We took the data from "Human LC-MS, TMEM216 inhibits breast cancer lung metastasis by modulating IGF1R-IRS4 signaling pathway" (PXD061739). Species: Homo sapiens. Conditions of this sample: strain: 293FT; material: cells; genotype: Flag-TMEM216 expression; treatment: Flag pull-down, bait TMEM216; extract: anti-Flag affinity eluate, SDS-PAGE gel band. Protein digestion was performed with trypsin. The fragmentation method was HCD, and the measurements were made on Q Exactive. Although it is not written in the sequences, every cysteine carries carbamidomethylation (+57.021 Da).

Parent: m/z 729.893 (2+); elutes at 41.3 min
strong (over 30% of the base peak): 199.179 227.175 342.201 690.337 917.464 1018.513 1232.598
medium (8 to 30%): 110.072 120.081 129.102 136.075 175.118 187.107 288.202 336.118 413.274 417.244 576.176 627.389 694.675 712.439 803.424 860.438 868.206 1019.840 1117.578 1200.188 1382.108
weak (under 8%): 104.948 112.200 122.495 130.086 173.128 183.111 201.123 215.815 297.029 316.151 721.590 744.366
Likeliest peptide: LLDVTGGLGTDELR (prob. 99%)
Molecular formula: C62H107N17O23
Theoretical neutral mass: 1457.7726 Da
Bond coverage: 10 of 13
Protein: Ribosomal biogenesis protein LAS1L (LAS1L, Q9Y4W2)
Measured neutral mass: 1457.771 Da
Marked peaks: 173.128 (internal-VT-CO), 175.118 (y1), 183.111 (internal-VT-H2O), 199.179 (a2), 201.123 (internal-VT), 227.175 (b2), 288.202 (y2), 316.151 (internal-DVT), 342.201 (b3), 417.244 (y3), 690.337 (y6), 803.424 (y7), 860.438 (y8), 917.464 (y9), 1018.513 (y10), 1117.578 (y11), 1232.598 (y12)